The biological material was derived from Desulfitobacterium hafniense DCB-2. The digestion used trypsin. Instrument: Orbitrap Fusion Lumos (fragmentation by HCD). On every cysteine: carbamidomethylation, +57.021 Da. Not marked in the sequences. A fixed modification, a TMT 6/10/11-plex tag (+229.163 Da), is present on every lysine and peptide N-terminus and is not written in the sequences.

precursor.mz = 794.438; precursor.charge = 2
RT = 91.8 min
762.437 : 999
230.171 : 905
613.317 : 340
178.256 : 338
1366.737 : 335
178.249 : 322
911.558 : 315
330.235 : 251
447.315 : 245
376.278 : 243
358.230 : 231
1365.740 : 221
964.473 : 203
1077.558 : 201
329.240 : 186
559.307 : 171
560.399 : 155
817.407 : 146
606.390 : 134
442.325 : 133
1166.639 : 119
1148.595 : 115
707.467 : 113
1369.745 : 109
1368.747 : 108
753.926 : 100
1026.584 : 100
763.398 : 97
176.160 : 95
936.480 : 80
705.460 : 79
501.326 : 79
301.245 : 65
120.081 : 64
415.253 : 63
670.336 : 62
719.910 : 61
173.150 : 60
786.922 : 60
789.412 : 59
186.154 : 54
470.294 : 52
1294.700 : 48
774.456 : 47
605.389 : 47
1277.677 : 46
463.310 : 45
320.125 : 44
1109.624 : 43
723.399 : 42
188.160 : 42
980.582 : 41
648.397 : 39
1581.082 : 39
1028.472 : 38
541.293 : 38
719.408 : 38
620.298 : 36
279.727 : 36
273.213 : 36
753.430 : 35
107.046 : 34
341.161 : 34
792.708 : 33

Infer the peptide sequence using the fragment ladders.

Precursor (2+) at m/z 794.438: neutral mass 1586.861 Da.

Series: y; read from: C-terminus; start: water plus a proton (19.018):
y1 376.278: +357.260 = K(+229.16)
y2 447.315: +71.037 = A
y3 560.399: +113.084 = L/I
y4 707.467: +147.068 = F
y6 911.558: +204.091 = a gap, perhaps F + G
y7 1026.584: +115.026 = D
Delta mass, final y ion to intact peptide (MH+): 561.28 = a gap that this step does not resolve

Starting from a proton (1.007), the b series reads from the N-terminus:
b1 358.230: +357.223 = Q with the terminal +229.16
b2 415.253: +57.023 = G
b 1028.472: +613.219 = a gap that this step does not resolve
The whole peptide (MH+ - H2O) lies 541.39 above the last b ion, matching a gap that this step does not resolve

b 415.253 plus y 1026.584 differs from the neutral mass plus two protons by 147.04 = M(+15.99)

Combined: QGM[Oxidation]D<204.091>FLAK. These steps give only the mass of each gap. L = Leu or Ile.

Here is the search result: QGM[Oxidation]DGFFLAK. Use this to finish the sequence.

204.091: GF, 204.090 by calculation
The peptide's calculated mass is 1586.853 Da.

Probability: 0.99
Fragment matches:
* 376.278 = y1
* 447.315 = y2
* 560.399 = y3
* 707.467 = y4
* 911.558 = y6
* 1026.584 = y7
* 358.230 = b1
* 415.253 = b2
* 1028.472 = b7
* 1109.624 = y8-CH4SO
* 1166.639 = y9-CH4SO
* 613.317 = b4-CH4SO
* 670.336 = b5-CH4SO
* 817.407 = b6-CH4SO
* 964.473 = b7-CH4SO
* 1077.558 = b8-CH4SO
* 1148.595 = b9-CH4SO
* 330.235 = a1
* 762.437 = precursor-CH4SO^2+
* 320.125 = internal-DGF
* 120.081 = imm. F
* 230.171 = intact tag